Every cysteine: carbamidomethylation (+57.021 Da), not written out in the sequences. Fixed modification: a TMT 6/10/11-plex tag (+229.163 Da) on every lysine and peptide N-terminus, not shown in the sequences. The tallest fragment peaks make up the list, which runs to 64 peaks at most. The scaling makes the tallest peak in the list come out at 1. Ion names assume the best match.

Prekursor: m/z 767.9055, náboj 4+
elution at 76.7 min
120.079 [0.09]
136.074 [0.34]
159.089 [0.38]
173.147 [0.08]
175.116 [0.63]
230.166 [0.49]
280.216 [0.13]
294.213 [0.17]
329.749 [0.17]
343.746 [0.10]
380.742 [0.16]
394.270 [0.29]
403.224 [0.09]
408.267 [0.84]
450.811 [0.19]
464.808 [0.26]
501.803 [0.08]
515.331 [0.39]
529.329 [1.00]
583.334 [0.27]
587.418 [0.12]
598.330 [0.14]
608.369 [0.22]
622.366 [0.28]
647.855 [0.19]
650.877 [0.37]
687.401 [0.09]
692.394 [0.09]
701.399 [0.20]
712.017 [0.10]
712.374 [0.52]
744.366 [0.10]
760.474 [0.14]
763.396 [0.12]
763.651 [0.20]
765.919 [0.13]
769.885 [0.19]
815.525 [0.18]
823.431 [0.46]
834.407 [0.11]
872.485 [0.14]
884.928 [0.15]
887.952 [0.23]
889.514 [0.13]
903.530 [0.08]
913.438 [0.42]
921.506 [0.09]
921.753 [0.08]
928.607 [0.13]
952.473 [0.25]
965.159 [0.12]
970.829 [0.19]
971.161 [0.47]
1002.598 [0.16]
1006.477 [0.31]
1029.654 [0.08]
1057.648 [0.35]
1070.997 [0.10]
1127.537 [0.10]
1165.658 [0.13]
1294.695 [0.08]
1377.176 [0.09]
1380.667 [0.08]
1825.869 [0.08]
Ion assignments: y1 (175.12), y3 (403.22), y4 (760.47), y4++ (380.74), y5 (889.51), y6 (1002.60), y6++ (501.80), y7 (1165.66), y7++ (583.33), y8 (1294.70), y8++ (647.86), y9++ (712.37), y10++ (769.89), y11++ (834.41), y12++ (884.93), y13 (1825.87), y13++ (913.44), y14++ (1006.48), y15++ (1071.00), y16++ (1127.54), b1 (587.42), b1++ (294.21), b2++ (343.75), b3 (815.53), b3++ (408.27), b4 (928.61), b4++ (464.81), b5 (1057.65), b5++ (529.33), b6++ (622.37), b7++ (650.88), b8++ (701.40), b9++ (765.92), b10++ (823.43), b11++ (887.95), b12++ (952.47), y5-NH3 (872.49), b8-H2O++ (692.39), a5 (1029.65), prec-H2O++++ (763.40), prec-NH3++++ (763.65), imm(Y) (136.07), imm(W) (159.09), intact tag (230.17)
Sequences that fit:
- KVELEWGTEDEEYLEKVER, confident, 99%
Modifications: only the fixed ones; Chemical formula: C129[13C]12H221N28[15N]3O44; Mass error: -12.8 ppm; Matched intensity: 77%; Bond coverage: 17 of 18; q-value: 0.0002; Taxon: Mus musculus; Neutral mass: 3067.593 Da; Stretches of unproven order: V17-E18

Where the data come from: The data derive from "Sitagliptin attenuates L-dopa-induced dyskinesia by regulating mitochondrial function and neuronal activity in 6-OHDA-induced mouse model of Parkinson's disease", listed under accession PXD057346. Origin (species): Mus musculus. The sample: run type: fraction series; material: striatum; mixed conditions: vehicle + L-dopa and sitagliptin + L-dopa; fraction: fraction 11. Cleavage enzyme: trypsin. Precursors were fragmented using HCD; instrument: Orbitrap Exploris 240.